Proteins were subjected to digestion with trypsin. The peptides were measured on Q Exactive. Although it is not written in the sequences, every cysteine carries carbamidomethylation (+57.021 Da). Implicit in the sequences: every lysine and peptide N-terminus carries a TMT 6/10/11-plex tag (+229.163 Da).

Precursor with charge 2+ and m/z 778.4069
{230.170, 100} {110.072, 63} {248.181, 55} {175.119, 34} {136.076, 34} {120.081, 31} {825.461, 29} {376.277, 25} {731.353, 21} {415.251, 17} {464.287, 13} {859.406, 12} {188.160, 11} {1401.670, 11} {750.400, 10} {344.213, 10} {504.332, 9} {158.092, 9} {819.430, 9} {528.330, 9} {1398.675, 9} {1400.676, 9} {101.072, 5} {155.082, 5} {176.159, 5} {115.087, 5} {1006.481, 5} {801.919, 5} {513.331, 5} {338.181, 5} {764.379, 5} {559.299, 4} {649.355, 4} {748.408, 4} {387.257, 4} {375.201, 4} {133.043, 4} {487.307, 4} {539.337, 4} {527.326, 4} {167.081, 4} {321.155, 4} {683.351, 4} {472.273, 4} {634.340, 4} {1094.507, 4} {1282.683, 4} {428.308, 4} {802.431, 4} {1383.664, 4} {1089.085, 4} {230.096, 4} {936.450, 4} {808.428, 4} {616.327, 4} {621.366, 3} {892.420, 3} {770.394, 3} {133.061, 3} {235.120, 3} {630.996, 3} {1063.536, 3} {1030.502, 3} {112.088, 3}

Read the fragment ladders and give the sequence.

The precursor ion (m/z 778.4069, charge 2+) has a neutral mass of 1554.799 Da.

Take water plus a proton (19.018) as the start and read the y series from the C-terminus:
y1 175.119: +156.101 = R
y2 338.181: +163.062 = Y
y? 825.461: +487.280 = residues left unassigned
Subtract the last y ion from the whole peptide (MH+): 730.35 = residues left unassigned

The b-ion series, read from the N-terminus, with a start of 1.007 (one proton):
b1 344.213: +343.206 = N with the terminal +229.16
b2 472.273: +128.060 = Q
b3 559.299: +87.026 = S
b4 616.327: +57.028 = G
b5 731.353: +115.026 = tentatively D
b6 859.406: +128.053 = Q
b7 1006.481: +147.075 = F

Across the two ladders, b 1006.481 to the complement of y 338.181: 212.15 = tentatively L/I + V, order unknown

The steps fix NQSG<gap 115.026>QF<gap 212.15>YR, where a mass stands for residues that they leave open.

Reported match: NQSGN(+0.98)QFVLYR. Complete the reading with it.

115.026: N(+0.98), 115.027 by calculation
212.15: VL, 212.152 by calculation
Calculated mass 1554.799 Da; observed 1554.799 Da.

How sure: 0.99
Identified fragments:
- tag ion, 230.17
- y1, 175.12
- imm Y, 136.08
- imm F, 120.08
- y6, 825.46
- b5, 731.35
- b6, 859.41
- b1, 344.21
- y1-NH3, 158.09
- imm Q, 101.07
- b7, 1006.48
- y2, 338.18
- b3, 559.30
- int. QFV, 375.20
- y2-NH3, 321.16
- b2, 472.27
- y6-NH3, 808.43
- b4, 616.33
- imm R-NH3, 112.09